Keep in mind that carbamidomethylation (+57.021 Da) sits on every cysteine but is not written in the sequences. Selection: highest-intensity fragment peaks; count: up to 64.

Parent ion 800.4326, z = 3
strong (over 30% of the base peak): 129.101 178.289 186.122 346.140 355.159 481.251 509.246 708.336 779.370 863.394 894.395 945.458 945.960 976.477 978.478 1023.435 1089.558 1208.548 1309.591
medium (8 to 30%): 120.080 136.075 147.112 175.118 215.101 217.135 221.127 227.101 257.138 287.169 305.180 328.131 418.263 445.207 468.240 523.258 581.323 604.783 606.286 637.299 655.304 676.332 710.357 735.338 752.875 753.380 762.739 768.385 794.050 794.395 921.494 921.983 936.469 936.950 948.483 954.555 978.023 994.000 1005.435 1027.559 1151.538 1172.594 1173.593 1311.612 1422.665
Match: [Acetyl]-ATMVLPREEKLSQDEIVLGTK
Probability correct: 0.90
Mass error: -0.7 ppm | Matched intensity: 18% | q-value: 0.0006 | Protein match: Kinesin light chain 2 (Klc2, O88448) | Residues: 2-22
Peak labels: y_1-H2O = 129.101, y_1 = 147.112, b_2 = 215.101, y_3-H2O = 287.169, y_3 = 305.180, b_3-H2O = 328.131, b_3 = 346.140, y_4 = 418.263, b_4 = 445.207, y_16²⁺ = 921.494, y_18²⁺ = 1027.559, y_10 = 1089.558

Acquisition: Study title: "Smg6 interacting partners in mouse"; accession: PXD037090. The specimen is from Mus musculus. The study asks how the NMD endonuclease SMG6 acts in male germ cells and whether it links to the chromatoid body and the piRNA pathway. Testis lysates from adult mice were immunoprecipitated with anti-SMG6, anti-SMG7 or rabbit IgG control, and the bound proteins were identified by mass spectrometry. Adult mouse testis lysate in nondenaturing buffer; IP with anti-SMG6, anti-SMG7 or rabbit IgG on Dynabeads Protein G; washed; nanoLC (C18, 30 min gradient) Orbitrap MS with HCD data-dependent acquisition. Sample details: material: chromatoid body from testis; genotype: control (Smg6 floxed, Ngn3-Cre negative); extract: DDX4 immunoprecipitation (chromatoid body isolation). Digestion protease: trypsin. The mass spectrometer used was LTQ Orbitrap Elite, with HCD as the fragmentation method.